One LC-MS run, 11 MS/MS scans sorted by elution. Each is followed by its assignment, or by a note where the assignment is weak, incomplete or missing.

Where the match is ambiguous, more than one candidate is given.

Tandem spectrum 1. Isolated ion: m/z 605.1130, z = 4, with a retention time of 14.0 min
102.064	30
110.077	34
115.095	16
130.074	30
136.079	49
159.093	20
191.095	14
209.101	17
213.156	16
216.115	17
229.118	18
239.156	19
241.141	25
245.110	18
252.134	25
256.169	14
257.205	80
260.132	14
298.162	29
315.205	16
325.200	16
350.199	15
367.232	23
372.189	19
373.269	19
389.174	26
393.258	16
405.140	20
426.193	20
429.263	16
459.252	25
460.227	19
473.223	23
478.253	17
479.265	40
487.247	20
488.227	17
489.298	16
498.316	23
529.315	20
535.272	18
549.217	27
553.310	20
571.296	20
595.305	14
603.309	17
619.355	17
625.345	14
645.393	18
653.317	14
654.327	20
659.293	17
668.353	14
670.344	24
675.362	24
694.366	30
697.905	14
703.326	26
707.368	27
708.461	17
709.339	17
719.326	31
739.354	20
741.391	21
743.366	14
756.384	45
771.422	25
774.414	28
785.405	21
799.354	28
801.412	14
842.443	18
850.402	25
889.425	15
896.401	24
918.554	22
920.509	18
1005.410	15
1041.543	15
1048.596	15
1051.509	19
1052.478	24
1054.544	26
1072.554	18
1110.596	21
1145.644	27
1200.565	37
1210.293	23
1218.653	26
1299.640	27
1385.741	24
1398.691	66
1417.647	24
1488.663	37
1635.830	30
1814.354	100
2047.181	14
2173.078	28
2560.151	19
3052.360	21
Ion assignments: -
Proposed peptides: unidentified

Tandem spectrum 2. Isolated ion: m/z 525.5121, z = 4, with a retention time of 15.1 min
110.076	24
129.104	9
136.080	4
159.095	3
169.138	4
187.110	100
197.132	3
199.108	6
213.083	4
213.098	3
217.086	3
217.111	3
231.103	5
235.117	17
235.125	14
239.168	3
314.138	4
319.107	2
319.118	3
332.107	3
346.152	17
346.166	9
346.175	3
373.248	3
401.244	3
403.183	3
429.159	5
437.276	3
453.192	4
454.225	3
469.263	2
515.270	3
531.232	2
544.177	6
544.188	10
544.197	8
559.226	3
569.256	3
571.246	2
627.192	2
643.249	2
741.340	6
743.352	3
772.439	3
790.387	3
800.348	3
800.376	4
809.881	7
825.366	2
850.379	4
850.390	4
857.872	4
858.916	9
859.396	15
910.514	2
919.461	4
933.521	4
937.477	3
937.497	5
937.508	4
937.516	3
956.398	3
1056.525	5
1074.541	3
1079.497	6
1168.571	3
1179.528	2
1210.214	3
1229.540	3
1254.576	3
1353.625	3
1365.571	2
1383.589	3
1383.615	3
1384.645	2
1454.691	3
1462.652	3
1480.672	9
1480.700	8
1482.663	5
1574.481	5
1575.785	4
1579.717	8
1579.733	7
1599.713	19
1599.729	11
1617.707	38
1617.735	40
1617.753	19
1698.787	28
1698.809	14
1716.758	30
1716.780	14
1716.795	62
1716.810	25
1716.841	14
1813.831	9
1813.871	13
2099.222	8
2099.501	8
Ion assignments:
mz,ion
187.110,y2
235.117,b2
937.497,b8
1074.541,b9
1617.735,b14
1716.795,b15
858.916,b15²⁺
1813.831,b16
217.111,b2-H2O
346.152,b3-H2O
531.232,b5-H2O
919.461,b8-H2O
1056.525,b9-H2O
743.352,b13-NH3²⁺
1599.713,b14-H2O
800.376,b14-H2O²⁺
1698.787,b15-H2O
850.390,b15-NH3²⁺
332.107,int. DTD
429.159,int. PDTD
544.188,int. PDTDD
Proposed peptides: {"HPEGQLKFHPDTDDVPVPA": 0.90}
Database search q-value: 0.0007
Residues whose order the peaks leave open: H1-P2, E3-F8, P10-D14, P18-A19

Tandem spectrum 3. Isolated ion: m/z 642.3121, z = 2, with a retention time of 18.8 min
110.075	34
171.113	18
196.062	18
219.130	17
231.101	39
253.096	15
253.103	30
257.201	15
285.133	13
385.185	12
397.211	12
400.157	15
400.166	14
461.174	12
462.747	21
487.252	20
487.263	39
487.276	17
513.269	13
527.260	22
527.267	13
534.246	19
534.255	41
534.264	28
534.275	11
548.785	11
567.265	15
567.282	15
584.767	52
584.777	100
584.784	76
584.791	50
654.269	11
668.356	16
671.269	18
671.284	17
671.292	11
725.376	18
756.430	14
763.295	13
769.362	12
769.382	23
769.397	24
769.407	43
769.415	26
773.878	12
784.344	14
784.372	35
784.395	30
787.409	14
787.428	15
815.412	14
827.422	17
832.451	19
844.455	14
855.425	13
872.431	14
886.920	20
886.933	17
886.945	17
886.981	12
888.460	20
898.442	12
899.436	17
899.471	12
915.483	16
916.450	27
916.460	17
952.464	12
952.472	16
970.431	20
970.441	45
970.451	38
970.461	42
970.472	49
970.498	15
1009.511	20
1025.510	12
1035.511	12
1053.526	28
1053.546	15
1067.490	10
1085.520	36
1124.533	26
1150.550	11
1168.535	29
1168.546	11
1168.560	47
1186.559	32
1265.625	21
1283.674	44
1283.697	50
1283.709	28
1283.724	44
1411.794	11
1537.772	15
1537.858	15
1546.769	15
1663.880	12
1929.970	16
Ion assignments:
mz,ion
231.101,y2
899.436,y7
1085.520,y8
385.185,b3
769.397,b6
916.460,b7
1053.526,b8
527.267,b8²⁺
1168.560,b9
584.777,b9²⁺
1067.490,y8-H2O
534.255,y8-H2O²⁺
898.442,b7-H2O
1035.511,b8-H2O
1150.550,b9-H2O
171.113,a2
Proposed peptides: {"TPWLRDFHDP": 0.90}
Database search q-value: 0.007
Residues whose order the peaks leave open: T1-P2, L4-D6

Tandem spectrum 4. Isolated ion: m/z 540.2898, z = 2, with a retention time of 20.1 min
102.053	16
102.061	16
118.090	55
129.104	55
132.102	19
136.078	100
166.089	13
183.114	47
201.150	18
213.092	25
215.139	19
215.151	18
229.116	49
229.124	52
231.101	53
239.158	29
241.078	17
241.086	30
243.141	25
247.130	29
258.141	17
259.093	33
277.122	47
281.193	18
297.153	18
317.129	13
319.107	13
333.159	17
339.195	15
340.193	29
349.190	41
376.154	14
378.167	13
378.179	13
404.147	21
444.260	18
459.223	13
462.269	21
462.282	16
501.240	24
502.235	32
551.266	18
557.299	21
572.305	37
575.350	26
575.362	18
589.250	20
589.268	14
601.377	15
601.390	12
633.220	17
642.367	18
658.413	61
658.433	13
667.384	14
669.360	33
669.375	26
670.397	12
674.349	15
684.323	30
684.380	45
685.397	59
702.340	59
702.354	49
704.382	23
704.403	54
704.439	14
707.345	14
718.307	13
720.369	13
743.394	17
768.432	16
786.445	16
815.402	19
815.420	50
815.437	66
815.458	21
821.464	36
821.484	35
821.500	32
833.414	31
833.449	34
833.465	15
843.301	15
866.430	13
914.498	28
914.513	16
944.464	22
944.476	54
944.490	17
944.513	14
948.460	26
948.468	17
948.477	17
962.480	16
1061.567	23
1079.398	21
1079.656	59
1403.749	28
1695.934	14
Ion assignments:
mz,ion
247.130,y2
601.390,y5
658.413,y6
821.484,y7
259.093,b2
720.369,b6
833.449,b7
962.480,b8
229.116,y2-H2O
241.078,b2-H2O
404.147,b3-H2O
589.268,b5-H2O
702.340,b6-H2O
815.437,b7-H2O
944.476,b8-H2O
102.053,a1
231.101,a2
349.190,int. YGK
462.269,int. YGKI
136.078,imm. Y
Proposed peptides: {"EEYGKILEV": 0.98}
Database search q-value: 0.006
Residues whose order the peaks leave open: K5-I6

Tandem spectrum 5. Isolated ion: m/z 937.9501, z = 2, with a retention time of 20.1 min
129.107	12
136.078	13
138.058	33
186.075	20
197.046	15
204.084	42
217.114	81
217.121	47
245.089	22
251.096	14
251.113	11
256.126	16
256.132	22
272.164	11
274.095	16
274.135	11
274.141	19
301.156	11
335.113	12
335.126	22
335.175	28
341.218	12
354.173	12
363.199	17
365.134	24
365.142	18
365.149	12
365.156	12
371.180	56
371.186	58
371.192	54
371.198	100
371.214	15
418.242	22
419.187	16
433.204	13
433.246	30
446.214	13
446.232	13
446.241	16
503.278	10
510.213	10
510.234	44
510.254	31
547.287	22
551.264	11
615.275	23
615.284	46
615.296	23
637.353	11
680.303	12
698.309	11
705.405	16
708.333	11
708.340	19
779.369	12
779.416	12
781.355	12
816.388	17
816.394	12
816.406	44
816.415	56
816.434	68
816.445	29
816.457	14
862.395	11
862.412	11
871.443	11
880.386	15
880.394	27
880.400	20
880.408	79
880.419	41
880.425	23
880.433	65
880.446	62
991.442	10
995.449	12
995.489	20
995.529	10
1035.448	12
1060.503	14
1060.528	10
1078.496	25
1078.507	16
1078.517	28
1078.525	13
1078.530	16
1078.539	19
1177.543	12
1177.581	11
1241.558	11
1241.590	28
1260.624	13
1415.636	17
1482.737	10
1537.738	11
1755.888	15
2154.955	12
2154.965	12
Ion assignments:
mz,ion
217.121,y2
274.141,y3
371.192,y4
615.284,y6
880.425,y9
1078.525,y11
1241.590,y12
995.489,b9
1260.624,b12
256.132,y3-H2O
862.412,y9-H2O
1060.503,y11-H2O
779.369,b7-H2O
136.078,imm. Y
Proposed peptides: {"VAVNSYYPTPPAPM(+15.99)PGPT": 0.90}
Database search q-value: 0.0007
Residues whose order the peaks leave open: V1-Y6, P8-T9, P10-A12, P13-M14, P17-T18

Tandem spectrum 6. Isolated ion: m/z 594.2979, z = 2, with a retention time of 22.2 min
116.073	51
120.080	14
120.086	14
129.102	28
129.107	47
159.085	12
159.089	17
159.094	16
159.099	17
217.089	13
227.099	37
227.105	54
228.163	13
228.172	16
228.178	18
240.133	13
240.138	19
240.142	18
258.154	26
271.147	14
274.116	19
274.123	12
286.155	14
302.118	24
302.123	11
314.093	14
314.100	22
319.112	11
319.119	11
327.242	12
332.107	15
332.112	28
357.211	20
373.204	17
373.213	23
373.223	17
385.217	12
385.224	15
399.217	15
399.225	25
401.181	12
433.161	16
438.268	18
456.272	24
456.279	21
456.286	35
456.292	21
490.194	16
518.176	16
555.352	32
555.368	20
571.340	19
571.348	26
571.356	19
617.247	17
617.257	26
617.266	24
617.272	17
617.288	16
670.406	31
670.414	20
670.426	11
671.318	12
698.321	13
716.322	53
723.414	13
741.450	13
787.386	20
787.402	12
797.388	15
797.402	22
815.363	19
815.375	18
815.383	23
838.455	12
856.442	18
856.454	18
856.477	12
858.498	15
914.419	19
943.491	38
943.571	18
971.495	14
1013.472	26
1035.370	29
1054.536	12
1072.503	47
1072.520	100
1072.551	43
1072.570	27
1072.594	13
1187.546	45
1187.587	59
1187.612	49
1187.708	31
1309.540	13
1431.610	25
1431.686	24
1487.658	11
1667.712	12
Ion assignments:
mz,ion
373.204,y3
571.348,y5
670.414,y6
856.477,y7
1072.570,y9
332.107,b3
617.257,b5
716.322,b6
815.383,b7
943.491,b8
1072.520,b9
227.105,y2-H2O
314.100,b3-H2O
698.321,b6-H2O
797.388,b7-H2O
1054.536,b9-H2O
1187.587,prec
357.211,int. VKE
385.224,int. WVV
401.181,int. DWV
456.279,int. VVKE
159.094,imm. W
Proposed peptides: {"DTDWVVVKEP": 0.99}
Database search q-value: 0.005
Residues whose order the peaks leave open: T2-D3

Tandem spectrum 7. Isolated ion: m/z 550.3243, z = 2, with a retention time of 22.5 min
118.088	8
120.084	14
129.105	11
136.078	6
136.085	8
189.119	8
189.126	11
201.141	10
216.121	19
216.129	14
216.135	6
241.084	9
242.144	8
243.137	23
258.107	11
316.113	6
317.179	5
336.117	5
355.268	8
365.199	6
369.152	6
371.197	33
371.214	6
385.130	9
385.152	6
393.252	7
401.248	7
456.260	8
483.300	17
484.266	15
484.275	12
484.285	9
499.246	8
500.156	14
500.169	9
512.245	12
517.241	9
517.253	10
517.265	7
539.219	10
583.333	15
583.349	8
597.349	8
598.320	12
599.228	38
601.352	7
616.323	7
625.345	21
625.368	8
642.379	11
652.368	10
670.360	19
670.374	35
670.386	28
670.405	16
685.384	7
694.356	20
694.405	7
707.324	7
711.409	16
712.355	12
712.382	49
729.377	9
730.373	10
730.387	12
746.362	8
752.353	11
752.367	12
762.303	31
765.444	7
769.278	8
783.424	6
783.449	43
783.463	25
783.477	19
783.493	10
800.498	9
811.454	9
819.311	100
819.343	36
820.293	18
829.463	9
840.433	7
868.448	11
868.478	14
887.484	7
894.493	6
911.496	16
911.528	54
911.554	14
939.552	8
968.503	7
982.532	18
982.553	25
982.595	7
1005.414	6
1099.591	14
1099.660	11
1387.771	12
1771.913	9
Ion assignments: -
Proposed peptides: none found

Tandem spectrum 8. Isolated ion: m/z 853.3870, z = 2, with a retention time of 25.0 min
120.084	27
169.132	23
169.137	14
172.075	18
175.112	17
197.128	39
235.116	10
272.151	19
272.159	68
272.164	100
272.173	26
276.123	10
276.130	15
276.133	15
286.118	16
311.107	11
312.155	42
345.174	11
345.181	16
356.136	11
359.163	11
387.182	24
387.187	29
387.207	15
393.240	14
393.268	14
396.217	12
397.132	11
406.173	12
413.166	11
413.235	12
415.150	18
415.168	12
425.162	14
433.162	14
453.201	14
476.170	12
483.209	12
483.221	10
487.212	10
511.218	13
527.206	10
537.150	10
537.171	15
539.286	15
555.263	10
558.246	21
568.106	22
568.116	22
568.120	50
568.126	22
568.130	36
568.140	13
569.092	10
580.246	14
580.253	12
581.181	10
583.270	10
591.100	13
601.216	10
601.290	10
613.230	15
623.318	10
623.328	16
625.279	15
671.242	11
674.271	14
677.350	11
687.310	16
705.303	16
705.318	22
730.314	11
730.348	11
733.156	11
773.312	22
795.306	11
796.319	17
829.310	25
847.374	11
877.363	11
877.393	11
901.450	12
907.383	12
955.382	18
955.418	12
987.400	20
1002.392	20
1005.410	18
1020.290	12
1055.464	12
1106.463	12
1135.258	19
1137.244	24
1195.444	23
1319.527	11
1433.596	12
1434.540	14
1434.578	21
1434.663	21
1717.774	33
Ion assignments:
mz,ion
272.159,y3
387.187,y4
172.075,b2
286.118,b3
415.150,b4
730.314,b7
877.363,b8
1005.410,b9
1106.463,b10
1434.578,b13
583.270,y6-NH3
511.218,b5-NH3
987.400,b9-H2O
Proposed peptides: {"NGNELSDFQTNVDPVG": 0.90}
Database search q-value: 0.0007
Residues whose order the peaks leave open: N1-G2, L5-D7, N11-V12, P14-G16

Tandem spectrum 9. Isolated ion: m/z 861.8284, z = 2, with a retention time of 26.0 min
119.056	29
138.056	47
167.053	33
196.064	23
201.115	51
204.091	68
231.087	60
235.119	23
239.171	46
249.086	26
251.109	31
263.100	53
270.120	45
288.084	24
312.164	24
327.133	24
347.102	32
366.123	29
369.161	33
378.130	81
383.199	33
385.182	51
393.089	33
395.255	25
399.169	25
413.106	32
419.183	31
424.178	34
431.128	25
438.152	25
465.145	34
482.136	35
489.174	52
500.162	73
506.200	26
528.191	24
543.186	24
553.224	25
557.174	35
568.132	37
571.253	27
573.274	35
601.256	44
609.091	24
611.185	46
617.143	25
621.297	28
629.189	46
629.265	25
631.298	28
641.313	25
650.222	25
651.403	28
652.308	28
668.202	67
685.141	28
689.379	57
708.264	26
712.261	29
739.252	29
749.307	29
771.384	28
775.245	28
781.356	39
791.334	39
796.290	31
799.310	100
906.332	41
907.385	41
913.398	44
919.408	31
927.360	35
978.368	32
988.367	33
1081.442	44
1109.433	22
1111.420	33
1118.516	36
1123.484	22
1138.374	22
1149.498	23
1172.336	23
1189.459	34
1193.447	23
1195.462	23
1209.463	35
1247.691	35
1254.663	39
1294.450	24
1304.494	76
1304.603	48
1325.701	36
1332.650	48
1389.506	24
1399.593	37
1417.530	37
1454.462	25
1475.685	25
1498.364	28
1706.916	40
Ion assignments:
mz,ion
419.183,y4
796.290,y7
327.133,b4
557.174,b6
799.310,b8
927.360,b9
1189.459,b11
1304.494,b12
288.084,y3-H2O
906.332,y8-H2O
Proposed peptides: {"GPGDDDEIQFDDIGDD": 0.90}
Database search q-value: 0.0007
Residues whose order the peaks leave open: G1-D4, E7-I8, F10-D11, I13-D16

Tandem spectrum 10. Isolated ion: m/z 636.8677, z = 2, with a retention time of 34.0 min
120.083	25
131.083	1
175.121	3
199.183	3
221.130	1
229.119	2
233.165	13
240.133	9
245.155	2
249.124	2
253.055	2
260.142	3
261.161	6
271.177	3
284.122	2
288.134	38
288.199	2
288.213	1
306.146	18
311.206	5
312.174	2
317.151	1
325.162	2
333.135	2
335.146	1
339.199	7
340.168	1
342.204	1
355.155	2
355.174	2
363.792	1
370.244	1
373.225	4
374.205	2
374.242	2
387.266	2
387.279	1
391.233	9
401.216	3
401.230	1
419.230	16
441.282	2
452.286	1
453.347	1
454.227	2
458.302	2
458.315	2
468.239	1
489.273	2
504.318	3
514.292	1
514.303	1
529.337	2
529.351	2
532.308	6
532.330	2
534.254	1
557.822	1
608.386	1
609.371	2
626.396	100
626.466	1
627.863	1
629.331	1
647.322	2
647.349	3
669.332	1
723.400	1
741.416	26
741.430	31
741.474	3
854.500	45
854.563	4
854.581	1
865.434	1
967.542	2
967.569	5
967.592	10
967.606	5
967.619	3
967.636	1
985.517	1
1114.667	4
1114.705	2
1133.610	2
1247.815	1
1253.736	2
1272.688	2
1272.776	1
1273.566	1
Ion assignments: -
Proposed peptides: no reliable match

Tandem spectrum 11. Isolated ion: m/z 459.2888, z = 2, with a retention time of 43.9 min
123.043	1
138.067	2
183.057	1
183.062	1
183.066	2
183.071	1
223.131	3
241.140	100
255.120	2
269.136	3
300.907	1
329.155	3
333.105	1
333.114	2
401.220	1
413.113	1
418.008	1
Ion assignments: -
Proposed peptides: no confident match

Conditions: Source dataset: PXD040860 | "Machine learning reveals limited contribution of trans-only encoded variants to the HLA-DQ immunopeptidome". Sample species: Homo sapiens. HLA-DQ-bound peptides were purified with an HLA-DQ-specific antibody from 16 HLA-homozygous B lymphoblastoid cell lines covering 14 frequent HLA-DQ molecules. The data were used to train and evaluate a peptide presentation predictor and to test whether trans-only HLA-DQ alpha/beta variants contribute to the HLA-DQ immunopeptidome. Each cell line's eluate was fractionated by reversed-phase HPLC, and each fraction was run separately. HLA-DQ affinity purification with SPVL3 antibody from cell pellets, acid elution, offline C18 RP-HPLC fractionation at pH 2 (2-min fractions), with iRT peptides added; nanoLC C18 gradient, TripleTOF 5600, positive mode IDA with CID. Sample details: run type: fraction series; strain: IHW09084; material: HLA-homozygous B lymphoblastoid cells; medium: RPMI with 15% fetal bovine serum and sodium pyruvate; extract: HLA-DQ-bound peptides (SPVL3 antibody affinity eluate); fraction: RP-HPLC fraction 21. No enzymatic digestion preceded the measurement of these peptides. The instrument used was TripleTOF 5600.